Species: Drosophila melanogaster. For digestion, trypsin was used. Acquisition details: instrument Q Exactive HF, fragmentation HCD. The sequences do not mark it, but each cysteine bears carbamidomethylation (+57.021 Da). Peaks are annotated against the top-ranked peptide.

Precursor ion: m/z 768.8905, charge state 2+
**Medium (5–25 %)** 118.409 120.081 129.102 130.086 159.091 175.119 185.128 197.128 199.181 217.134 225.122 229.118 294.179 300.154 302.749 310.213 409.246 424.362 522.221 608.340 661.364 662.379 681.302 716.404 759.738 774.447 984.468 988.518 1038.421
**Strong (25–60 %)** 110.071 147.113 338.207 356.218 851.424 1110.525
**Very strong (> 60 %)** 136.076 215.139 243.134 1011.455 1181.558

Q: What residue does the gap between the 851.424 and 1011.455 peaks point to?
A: Gap of 160.031 observed, consistent with residue mass 160.031 for cysteine (C) with carbamidomethylation.

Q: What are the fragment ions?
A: {"243.134": "b2", "1011.455": "y8", "215.139": "a2", "1181.558": "y10", "1110.525": "y9", "338.207": "b3-H2O", "851.424": "y7", "356.218": "b3", "147.113": "y1", "225.122": "b2-H2O", "185.128": "int IA", "130.086": "y1-NH3", "120.081": "imm(F)", "409.246": "b4-H2O", "129.102": "y1-H2O", "294.179": "y2", "608.340": "y5"}

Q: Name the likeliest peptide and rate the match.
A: ELIAVCNENSLFK - 0.99

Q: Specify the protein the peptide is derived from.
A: Clathrin heavy chain (Chc, P29742), residues 930 to 942.

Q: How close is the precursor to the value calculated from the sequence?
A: The calculated m/z comes out at 768.8900, for an error of +0.7 ppm.

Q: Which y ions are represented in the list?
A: y1, y2, y5, y7, y8, y9 and y10.

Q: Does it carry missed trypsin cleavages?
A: Zero missed sites.